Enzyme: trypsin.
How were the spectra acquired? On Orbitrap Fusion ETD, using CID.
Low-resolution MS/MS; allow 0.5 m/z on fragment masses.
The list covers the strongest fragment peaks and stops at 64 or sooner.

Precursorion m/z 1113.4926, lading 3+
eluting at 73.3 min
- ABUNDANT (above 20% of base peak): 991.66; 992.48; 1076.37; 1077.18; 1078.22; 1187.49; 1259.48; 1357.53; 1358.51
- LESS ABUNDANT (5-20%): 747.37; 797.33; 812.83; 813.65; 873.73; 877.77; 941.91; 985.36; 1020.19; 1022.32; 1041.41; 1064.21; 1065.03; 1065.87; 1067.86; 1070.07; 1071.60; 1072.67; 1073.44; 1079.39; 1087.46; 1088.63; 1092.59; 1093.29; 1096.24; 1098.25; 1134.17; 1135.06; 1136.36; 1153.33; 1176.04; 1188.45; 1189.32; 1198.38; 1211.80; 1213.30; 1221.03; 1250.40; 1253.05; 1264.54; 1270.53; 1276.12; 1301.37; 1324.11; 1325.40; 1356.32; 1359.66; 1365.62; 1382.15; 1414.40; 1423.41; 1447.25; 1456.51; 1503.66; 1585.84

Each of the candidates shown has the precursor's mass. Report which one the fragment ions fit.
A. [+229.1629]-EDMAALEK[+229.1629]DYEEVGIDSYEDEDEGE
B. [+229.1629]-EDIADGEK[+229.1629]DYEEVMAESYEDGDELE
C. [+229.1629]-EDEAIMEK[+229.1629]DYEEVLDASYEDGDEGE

Answer: A, [+229.1629]-EDMAALEK[+229.1629]DYEEVGIDSYEDEDEGE.

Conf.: firm
Peak identities: {"985.36": "y8+", "1187.49": "y10+", "1357.53": "y12+", "1456.51": "y13+", "747.37": "b5+", "877.77": "b11++", "941.91": "b12++", "991.66": "b13++", "1020.19": "b14++", "1076.37": "b15++", "1134.17": "b16++", "1259.48": "b18++", "1067.86": "b15-H2O++", "1250.40": "b18-H2O++", "1188.45": "y10+ isotope", "1358.51": "y12+ isotope"}